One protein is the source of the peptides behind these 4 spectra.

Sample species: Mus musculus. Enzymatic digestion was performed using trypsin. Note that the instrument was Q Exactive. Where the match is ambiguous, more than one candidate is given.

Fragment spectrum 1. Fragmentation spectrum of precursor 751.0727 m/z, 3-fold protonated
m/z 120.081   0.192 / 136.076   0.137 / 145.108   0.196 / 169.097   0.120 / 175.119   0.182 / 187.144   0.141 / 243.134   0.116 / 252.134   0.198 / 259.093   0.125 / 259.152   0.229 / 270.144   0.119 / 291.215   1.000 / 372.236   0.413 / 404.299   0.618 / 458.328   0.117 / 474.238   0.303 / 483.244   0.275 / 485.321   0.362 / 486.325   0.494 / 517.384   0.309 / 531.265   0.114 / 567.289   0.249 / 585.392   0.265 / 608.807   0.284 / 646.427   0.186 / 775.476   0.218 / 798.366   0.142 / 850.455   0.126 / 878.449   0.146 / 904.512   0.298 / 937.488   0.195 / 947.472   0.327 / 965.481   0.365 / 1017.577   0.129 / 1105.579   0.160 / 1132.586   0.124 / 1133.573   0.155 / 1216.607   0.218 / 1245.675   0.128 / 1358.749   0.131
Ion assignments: y1+ 291.215, y2+ 404.299, y3+ 517.384, y4+ 646.427, y5+ 775.476, y6+ 904.512, b3+ 531.265, b6+ 878.449, b7+ 965.481, b7++ 483.244, b9+ 1133.573, b9++ 567.289, b7-H2O+ 947.472, b7-H2O++ 474.238, b10-H2O+ 1216.607, b10-H2O++ 608.807, a6+ 850.455, a7+ 937.488, a9+ 1105.579, int(PA) 169.097, int(IE) 243.134, int(PAT-H2O) 252.134, int(EE) 259.093, int(PAT) 270.144, F immonium 120.081, cleaved tag 145.108
Proposed sequence: [iTRAQ4plex]-DRDVTFSPATIEEELIK[iTRAQ4plex] (99%)

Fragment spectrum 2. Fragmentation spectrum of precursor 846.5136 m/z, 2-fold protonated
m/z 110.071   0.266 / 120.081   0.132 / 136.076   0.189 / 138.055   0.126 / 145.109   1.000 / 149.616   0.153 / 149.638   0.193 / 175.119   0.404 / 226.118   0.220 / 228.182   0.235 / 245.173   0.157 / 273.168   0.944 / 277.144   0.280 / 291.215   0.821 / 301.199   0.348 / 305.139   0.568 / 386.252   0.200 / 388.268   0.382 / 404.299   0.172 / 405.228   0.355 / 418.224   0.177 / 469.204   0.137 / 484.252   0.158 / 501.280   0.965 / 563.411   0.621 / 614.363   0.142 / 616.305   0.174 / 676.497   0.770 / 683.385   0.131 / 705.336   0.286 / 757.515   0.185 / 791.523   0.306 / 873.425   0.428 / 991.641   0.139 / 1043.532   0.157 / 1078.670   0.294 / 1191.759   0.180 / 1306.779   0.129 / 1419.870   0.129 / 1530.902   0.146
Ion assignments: y1+ 291.215, y2+ 563.411, y3+ 676.497, y4+ 791.523, y6+ 991.641, y7+ 1078.670, y8+ 1191.759, y9+ 1306.779, y10+ 1419.870, b1+ 273.168, b2+ 386.252, b3+ 501.280, b4+ 614.363, b3-NH3+ 484.252, b5-H2O+ 683.385, a1+ 245.173, cleaved tag 145.109
Proposed sequence: [iTRAQ4plex]-QIDLSTVDLK[iTRAQ4plex]K[iTRAQ4plex] (99%)

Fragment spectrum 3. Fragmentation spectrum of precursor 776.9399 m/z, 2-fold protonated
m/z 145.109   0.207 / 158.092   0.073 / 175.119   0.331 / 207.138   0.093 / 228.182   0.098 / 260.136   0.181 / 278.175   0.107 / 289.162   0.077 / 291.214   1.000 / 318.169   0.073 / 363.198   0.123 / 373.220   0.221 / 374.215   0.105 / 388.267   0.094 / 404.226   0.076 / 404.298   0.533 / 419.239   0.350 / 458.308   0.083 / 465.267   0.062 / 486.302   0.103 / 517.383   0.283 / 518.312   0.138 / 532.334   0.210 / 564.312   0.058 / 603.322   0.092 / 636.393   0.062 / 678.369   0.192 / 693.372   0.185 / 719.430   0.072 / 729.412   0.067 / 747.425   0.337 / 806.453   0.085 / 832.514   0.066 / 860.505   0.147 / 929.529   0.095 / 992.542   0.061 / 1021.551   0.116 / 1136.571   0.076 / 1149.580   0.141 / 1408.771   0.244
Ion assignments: y1+ 291.214, y2+ 404.298, y4+ 693.372, y5+ 806.453, y7+ 1021.551, y8+ 1136.571, b2+ 532.334, b4+ 747.425, b4++ 374.215, b5+ 860.505, b7+ 1149.580, b4-H2O+ 729.412, a4+ 719.430, a5+ 832.514, cleaved tag 145.109
Proposed sequence: [iTRAQ4plex]-K[iTRAQ4plex]DSQIC[Carbamidomethyl]ELK[iTRAQ4plex] (99%)

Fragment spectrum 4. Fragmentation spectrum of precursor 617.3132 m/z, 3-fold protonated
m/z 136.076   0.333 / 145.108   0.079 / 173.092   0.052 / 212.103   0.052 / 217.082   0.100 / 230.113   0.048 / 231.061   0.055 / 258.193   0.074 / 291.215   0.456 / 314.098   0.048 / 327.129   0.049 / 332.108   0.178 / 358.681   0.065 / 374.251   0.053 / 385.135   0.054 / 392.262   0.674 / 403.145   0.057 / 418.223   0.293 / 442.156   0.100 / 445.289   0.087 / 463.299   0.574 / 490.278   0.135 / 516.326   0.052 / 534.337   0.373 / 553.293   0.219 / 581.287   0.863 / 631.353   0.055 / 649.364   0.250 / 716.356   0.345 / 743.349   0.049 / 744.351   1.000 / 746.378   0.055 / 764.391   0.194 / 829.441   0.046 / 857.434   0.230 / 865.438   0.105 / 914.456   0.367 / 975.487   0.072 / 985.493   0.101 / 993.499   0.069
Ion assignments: y1+ 291.215, y2+ 392.262, y3+ 463.299, y4+ 534.337, y5+ 649.364, y6+ 764.391, y7+ 865.438, y9+ 993.499, b1+ 258.193, b2+ 418.223, b3+ 581.287, b4+ 744.351, b5+ 857.434, b6+ 914.456, b7+ 985.493, y2-H2O+ 374.251, y3-H2O+ 445.289, y4-H2O+ 516.326, y5-H2O+ 631.353, y6-H2O+ 746.378, y9-H2O+ 975.487, a3+ 553.293, a4+ 716.356, a5+ 829.441, int(AT) 173.092, int(GAT-H2O) 212.103, int(TD) 217.082, int(GAT) 230.113, int(DD) 231.061, int(TDD-H2O) 314.098, int(TDD) 332.108, int(ATDD) 403.145, Y immonium 136.076, cleaved tag 145.108
Proposed sequence: [iTRAQ4plex]-LC[Carbamidomethyl]YYIGATDDAATK[iTRAQ4plex] (99%)

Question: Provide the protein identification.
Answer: Mesencephalic astrocyte-derived neurotrophic factor (Manf, Q9CXI5).

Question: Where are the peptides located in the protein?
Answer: DRDVTFSPATIEEELIK (43-59), LCYYIGATDDAATK (71-84), KDSQICELK (109-117), QIDLSTVDLKK (121-131).

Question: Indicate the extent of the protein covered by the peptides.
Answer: That is 51 of 179 residues, so 28%.